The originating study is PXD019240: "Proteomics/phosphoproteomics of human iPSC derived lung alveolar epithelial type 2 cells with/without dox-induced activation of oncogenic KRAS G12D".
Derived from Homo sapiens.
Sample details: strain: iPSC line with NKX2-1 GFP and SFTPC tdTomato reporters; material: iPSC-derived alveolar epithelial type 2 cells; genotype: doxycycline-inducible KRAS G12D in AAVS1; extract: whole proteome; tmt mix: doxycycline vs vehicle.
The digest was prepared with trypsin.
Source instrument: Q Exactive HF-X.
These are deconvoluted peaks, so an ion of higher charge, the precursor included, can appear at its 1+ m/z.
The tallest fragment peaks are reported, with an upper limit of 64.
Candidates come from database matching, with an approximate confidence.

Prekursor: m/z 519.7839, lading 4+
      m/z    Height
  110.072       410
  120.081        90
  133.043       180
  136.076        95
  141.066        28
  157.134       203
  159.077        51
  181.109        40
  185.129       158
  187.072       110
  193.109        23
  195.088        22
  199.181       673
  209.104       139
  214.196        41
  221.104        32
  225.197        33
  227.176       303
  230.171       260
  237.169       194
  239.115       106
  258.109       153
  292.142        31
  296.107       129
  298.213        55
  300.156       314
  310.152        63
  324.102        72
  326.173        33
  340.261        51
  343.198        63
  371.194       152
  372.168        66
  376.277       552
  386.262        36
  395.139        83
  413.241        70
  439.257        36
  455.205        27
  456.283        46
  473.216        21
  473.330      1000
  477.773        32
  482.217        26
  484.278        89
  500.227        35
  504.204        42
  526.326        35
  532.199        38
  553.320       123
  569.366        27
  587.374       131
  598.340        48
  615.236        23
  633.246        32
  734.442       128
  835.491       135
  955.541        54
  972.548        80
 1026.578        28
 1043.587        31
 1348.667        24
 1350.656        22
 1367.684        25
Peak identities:
376.277	y1 +K(tmt)
473.330	y2 +P
237.169	y2^2
587.374	y3 +N
734.442	y4 +F
835.491	y5 +T
972.548	y6 +H
1043.587	y7 +A
227.176	b2 +LI
340.261	b3 +L
526.326	b5 +AD
569.366	y3-H2O
477.773	y6-H2O^2
1348.667	y9-H2O
199.181	a2
157.134	internal-LA-CO
159.077	internal-AD-CO
181.109	internal-AH-CO
185.129	internal-LA
187.072	internal-AD
209.104	internal-AH
221.104	internal-HT-H2O
239.115	internal-HT
258.109	internal-ADA
292.142	internal-AHT-H2O
296.107	internal-C(cam)Y-CO
298.213	internal-ILA
300.156	internal-LAD
310.152	internal-AHT
324.102	internal-C(cam)Y
371.194	internal-LADA
372.168	internal-YAH
395.139	internal-C(cam)YA
413.241	internal-ILAD
473.216	internal-YAHT
500.227	internal-HTFN
532.199	internal-C(cam)YAH
110.072	immonium H
120.081	immonium F
133.043	immonium C(cam)
136.076	immonium Y
230.171	tag ion
Possible peptides:
1. LILADALC(cam)YAHTFNPK(tmt), 0.99
Mods: carbamidomethylation on C8 and a TMT 6/10/11-plex tag on K16 | Theoretical neutral mass: 2075.1077 Da | Explained intensity: 88% | Source protein: Cytosol aminopeptidase (LAP3, P28838) | Location: 369-384 | Neutral mass: 2075.106 Da | Residues whose order the peaks leave open: A4-D5, A6-Y9